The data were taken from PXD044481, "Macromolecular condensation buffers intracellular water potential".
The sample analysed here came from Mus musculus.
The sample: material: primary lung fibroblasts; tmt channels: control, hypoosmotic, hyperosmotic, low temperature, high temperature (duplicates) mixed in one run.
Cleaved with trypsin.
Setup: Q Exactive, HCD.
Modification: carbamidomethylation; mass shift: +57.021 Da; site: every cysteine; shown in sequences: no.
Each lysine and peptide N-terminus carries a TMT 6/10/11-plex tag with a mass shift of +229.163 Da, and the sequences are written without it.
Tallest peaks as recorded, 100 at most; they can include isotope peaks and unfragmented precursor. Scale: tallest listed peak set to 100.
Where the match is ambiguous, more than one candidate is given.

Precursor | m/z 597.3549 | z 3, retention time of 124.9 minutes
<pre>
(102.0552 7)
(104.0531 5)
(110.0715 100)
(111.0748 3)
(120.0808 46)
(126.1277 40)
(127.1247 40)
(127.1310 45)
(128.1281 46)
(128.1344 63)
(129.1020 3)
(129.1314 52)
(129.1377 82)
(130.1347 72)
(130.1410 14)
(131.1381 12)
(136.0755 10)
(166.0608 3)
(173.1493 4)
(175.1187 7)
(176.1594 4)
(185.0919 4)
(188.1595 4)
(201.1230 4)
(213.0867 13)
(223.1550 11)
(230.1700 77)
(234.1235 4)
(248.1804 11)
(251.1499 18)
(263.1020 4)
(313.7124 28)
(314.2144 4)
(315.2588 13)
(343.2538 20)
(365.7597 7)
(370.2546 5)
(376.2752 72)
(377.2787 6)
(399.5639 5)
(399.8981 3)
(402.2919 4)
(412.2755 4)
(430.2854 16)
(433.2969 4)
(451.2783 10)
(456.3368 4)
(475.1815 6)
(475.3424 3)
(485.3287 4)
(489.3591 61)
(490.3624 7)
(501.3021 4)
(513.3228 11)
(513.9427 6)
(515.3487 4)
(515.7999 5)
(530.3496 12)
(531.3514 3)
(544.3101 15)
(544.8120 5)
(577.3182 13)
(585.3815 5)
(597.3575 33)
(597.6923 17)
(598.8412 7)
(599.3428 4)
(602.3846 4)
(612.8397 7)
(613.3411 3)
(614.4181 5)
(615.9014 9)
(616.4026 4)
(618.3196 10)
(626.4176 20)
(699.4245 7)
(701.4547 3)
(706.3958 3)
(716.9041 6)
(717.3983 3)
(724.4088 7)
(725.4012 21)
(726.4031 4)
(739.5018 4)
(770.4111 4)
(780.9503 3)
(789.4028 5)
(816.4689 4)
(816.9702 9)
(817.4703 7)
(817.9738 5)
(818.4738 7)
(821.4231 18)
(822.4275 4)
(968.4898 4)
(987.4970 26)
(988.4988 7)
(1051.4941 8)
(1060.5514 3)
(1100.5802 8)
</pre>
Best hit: LLENMTEVVRK
Confidence in the match: 90%
Modified residues: only the fixed ones
Formula: C73[13C]8H142N18[15N]2O22S
Theoretical neutral mass: 1789.0537 Da
Explained intensity: 52%
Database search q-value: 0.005
Protein match: Pyridoxal-dependent decarboxylase domain-containing protein 1 (Pdxdc1, Q99K01)
Protein positions: 605-615
Measured neutral mass: 1789.043 Da
Order not shown by the fragments: M5-T6, V8-R10
Fragment assignments: 376.2752 [y1] | 365.7597 [y4(2+)] | 430.2854 [y5(2+)] | 724.4088 [y10(2+)] | 343.2538 [b1] | 456.3368 [b2] | 585.3815 [b3] | 699.4245 [b4] | 1060.5514 [b7] | 515.3487 [y2-17] | 614.4181 [y3-17] | 315.2588 [a1] | 597.3575 [precursor(3+)] | 102.0552 [E immonium] | 104.0531 [M immonium] | 230.1700 [tag ion] | 126.1277 [reporter] | 127.1247 [reporter] | 127.1310 [reporter] | 128.1281 [reporter] | 128.1344 [reporter] | 129.1314 [reporter] | 129.1377 [reporter] | 130.1347 [reporter] | 130.1410 [reporter] | 131.1381 [reporter] | 377.2787 [y1+i] | 597.6923 [precursor(3+)+i]
Likely also present: ISM[Oxidation]PDFDLHLK, 3+, precursor 597.34. Ions: 489.3591 [y2] | 577.3182 [b3] | 626.4176 [y3] | 739.5018 [y4] | 789.4028 [b5] | 1051.4941 [b7]